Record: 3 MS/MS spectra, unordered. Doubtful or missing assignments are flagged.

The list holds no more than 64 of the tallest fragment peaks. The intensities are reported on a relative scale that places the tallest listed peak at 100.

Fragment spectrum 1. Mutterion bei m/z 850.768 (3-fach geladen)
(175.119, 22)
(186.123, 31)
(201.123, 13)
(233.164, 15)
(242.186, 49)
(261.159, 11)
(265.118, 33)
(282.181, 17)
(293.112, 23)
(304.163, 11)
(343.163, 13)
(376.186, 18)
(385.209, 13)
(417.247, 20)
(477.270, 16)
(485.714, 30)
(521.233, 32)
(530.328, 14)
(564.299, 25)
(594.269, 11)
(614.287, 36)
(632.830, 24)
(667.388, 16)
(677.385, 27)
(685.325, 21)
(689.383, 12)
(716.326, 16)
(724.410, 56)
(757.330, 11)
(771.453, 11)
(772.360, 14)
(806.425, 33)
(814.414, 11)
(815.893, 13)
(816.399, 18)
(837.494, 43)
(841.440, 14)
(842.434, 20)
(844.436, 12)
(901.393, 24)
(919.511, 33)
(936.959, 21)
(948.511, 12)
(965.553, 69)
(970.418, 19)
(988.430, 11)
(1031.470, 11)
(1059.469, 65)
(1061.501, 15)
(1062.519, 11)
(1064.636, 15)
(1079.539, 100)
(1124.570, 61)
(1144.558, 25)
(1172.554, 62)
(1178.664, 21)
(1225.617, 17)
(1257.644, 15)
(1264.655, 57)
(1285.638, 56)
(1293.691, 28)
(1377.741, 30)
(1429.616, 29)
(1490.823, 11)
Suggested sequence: RDVAGDASESALLK[+58.0055]C[+57.0215]IELSSGSVK
ID confidence: likely
Explained peaks: 201.123 [internal LS]; 343.163 [b7^2+]; 477.270 [y5]; 485.714 [b10-H2O^2+]; 521.233 [b11-H2O^2+]; 564.299 [y6]; 614.287 [b6]; 677.385 [y7]; 685.325 [b7]; 772.360 [b8]; 806.425 [y8]; 816.399 [b15^2+]; 901.393 [b9]; 919.511 [y9]; 970.418 [b10-H2O]; 988.430 [b10]; 1031.470 [a11]; 1059.469 [b11]; 1062.519 [y10-NH3]; 1079.539 [y10]; 1144.558 [a12]; 1172.554 [b12]; 1257.644 [a13]; 1285.638 [b13]

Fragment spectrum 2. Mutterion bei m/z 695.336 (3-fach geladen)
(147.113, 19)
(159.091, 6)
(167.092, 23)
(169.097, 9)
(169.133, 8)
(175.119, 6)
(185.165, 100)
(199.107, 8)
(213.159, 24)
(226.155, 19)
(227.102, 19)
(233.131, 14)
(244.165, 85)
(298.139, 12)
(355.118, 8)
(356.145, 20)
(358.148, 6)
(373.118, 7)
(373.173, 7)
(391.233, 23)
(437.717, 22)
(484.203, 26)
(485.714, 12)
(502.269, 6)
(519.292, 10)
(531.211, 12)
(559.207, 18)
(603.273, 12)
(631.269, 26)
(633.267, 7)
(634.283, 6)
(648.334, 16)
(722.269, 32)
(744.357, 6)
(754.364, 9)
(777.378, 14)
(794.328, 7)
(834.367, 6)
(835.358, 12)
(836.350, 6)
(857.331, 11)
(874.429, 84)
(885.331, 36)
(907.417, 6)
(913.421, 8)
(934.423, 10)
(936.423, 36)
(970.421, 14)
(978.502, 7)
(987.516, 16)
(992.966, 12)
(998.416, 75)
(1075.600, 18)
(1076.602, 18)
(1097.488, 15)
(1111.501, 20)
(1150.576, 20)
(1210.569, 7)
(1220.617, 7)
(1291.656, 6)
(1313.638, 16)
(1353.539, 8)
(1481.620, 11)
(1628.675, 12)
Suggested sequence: VLGFC[+57.0215]H[+57.0215]YYLPEEQFPK
ID confidence: probable
Explained peaks: 147.113 [y1]; 185.165 [a2]; 199.107 [internal PE-CO]; 213.159 [b2]; 226.155 [y2-H2O]; 227.102 [internal PE]; 244.165 [y2]; 355.118 [internal C[+57.0215]H[+57.0215]]; 356.145 [internal PEE]; 358.148 [internal H[+57.0215]Y]; 391.233 [y3]; 437.717 [y7^2+]; 484.203 [internal PEEQ]; 502.269 [y4-NH3]; 519.292 [y4]; 559.207 [internal GFC[+57.0215]H[+57.0215]]; 631.269 [internal PEEQF]; 648.334 [y5]; 754.364 [y11^2+]; 777.378 [y6]; 874.429 [y7]; 934.423 [b7]; 936.423 [y14^2+]; 987.516 [y8]; 992.966 [y15^2+]; 1097.488 [b8]; 1150.576 [y9]; 1210.569 [b9]; 1313.638 [y10]

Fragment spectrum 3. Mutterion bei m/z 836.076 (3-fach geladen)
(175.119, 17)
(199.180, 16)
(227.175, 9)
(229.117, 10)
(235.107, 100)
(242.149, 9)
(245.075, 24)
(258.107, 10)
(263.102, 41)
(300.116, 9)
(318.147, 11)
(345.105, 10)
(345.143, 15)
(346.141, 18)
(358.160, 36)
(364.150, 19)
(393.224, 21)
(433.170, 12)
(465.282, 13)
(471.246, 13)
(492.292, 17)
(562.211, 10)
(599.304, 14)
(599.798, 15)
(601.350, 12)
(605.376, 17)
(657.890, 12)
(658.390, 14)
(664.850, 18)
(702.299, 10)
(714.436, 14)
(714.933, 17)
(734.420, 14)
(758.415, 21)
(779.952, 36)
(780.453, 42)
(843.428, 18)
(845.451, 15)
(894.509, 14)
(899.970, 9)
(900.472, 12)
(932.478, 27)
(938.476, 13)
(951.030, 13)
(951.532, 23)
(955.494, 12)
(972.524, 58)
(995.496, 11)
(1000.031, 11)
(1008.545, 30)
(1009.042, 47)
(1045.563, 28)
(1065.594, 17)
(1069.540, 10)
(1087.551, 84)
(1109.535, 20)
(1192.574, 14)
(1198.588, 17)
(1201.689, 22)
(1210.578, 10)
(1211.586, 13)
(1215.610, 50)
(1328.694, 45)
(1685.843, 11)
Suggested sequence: DFTSEQIDEILQN[+0.9840]HTEIVFAR
ID confidence: confident
Explained peaks: 175.119 [y1]; 199.180 [internal IL-CO]; 227.175 [internal IL]; 229.117 [internal ID]; 235.107 [a2]; 242.149 [internal QI]; 245.075 [internal DE]; 258.107 [internal EQ]; 263.102 [b2]; 345.143 [internal SEQ]; 346.141 [b3-H2O]; 358.160 [internal IDE]; 364.150 [b3]; 393.224 [y3]; 433.170 [b4-H2O]; 471.246 [internal IDEI]; 492.292 [y4]; 562.211 [b5-H2O]; 599.304 [y10-H2O^2+]; 599.798 [y10-NH3^2+]; 605.376 [y5]; 664.850 [y11^2+]; 734.420 [y6]; 843.428 [y14^2+]; 899.970 [y15^2+]; 900.472 [y15^2+ 13C]; 955.494 [y8-NH3]; 972.524 [y8]; 1069.540 [y9-H2O]; 1087.551 [y9]; 1198.588 [y10-NH3]; 1215.610 [y10]; 1328.694 [y11]; 1685.843 [y14]

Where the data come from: The sample analysed here came from Mus musculus. Sample details: genotype: wild type. The sample was digested using trypsin. Acquisition: HCD on Q Exactive Plus.